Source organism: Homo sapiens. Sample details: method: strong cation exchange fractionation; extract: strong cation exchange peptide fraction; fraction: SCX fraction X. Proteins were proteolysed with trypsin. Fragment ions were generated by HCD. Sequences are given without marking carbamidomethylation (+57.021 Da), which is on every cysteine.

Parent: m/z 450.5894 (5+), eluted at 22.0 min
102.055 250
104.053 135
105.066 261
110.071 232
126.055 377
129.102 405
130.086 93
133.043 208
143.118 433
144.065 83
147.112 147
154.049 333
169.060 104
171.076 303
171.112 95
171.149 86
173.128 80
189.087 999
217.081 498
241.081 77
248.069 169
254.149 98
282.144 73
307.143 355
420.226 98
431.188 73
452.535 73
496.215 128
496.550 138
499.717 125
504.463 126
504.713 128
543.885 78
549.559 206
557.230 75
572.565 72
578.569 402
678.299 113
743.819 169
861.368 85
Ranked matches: {"SEEGLSCMNKDHGCSHICK": "99%"}
Mods: only the fixed ones
Precursor error: -1.0 ppm
Share of listed intensity explained: 71%
From protein: Signal peptide, CUB and EGF-like domain-containing protein 2 (SCUBE2, Q9NQ36)
Position in protein: 171-189
Protein's organism: Homo sapiens
Observed mass: 2247.911 Da
Assigned peaks: y1 at 147.112, y2 at 307.143, y3 at 420.226, y7 at 861.368, y7++ at 431.188, y8++ at 499.717, y9++ at 557.230, y11++ at 678.299, y11+++ at 452.535, y12++ at 743.819, y12+++ at 496.215, y13+++ at 549.559, y14+++ at 578.569, b2 at 217.081, y1-H2O at 129.102, y1-NH3 at 130.086, a2 at 189.087, internal GL-CO at 143.118, internal GL at 171.112, internal SC at 248.069, imm. E at 102.055, imm. M at 104.053, imm. H at 110.071, imm. C(cam) at 133.043, y12+++ 13C at 496.550